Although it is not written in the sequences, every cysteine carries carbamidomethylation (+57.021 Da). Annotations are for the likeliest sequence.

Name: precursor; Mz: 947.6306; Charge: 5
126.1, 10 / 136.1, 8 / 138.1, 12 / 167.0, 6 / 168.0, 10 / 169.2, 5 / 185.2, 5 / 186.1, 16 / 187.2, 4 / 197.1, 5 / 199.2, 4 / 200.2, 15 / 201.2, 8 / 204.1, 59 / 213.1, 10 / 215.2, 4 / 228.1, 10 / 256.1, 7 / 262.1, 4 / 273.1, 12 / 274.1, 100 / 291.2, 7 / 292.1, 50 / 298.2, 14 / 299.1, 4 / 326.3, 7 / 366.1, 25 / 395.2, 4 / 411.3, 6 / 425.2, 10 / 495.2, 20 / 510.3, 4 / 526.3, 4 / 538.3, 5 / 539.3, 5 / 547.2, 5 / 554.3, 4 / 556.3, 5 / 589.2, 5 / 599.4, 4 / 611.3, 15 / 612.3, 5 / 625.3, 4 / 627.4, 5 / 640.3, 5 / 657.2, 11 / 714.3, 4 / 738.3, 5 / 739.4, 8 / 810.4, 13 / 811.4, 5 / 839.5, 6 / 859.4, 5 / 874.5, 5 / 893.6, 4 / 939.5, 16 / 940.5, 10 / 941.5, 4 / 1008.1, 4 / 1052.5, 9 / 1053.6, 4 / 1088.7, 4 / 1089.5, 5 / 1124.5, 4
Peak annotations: nothing assigned
Suggested sequence: not identified

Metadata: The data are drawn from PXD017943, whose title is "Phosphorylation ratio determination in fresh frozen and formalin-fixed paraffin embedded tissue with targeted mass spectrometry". The sample comes from Homo sapiens. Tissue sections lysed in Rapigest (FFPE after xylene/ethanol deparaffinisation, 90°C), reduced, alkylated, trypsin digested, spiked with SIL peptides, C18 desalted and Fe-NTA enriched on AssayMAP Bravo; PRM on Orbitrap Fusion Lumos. The sample: material: fresh frozen brain tissue; clinical group: normal brain. Spectrometer: Orbitrap Fusion Lumos. Expect fragment mass errors of up to 0.5 m/z.